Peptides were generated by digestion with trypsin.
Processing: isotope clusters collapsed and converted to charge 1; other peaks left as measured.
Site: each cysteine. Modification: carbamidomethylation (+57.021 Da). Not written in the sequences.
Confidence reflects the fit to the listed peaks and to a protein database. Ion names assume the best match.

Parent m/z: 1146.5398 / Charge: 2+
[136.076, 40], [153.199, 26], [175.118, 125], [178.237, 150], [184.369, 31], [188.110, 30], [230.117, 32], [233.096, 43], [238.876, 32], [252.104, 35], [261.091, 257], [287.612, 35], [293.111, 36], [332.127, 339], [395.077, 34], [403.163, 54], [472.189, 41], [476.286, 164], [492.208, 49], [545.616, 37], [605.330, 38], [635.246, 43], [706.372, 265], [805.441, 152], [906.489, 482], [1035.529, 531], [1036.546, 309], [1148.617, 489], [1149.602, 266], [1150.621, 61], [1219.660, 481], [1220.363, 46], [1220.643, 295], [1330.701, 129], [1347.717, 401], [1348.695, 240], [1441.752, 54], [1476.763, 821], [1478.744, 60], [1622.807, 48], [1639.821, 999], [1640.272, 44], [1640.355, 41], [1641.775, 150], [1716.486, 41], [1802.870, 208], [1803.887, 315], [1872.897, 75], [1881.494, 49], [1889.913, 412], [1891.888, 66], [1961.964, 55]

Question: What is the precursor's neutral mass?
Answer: 2291.065 Da = 2 × (m/z − 1.00728).

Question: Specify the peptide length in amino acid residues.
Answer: 20 residues long.

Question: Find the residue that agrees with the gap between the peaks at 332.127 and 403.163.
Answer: Delta = 71.036; match: alanine (A) (residue mass 71.037).

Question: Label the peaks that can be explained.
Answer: y1 +R = 175.12, y4 +STL = 476.29, y5 +E = 605.33, y6 +T = 706.37, y7 +V = 805.44, y8 +T = 906.49, y9 +E = 1035.53, y10 +I = 1148.62, y11 +A = 1219.66, y12 +Q = 1347.72, y13 +E = 1476.76, y14 +Y = 1639.82, y15 +Y = 1802.87, y16 +S = 1889.91, b2 +ME = 261.09, b3 +A = 332.13, b4 +A = 403.16, y12-NH3 = 1330.70, y14-NH3 = 1622.81, y16-NH3 = 1872.90, b5-H2O = 472.19, b6-H2O = 635.25, a2 = 233.10, internal-YEQA = 492.21, immonium Y = 136.08, y15 isotope = 1803.89

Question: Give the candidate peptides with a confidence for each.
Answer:
#1 MEAASYYEQAIETVTESTLR: 0.99

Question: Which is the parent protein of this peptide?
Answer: Uncharacterized protein LOC113503676 isoform X1 (LOC113503676, A0A7E5WME4, Trichoplusia ni), residues 151 to 170.

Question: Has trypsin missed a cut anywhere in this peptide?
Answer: None were missed.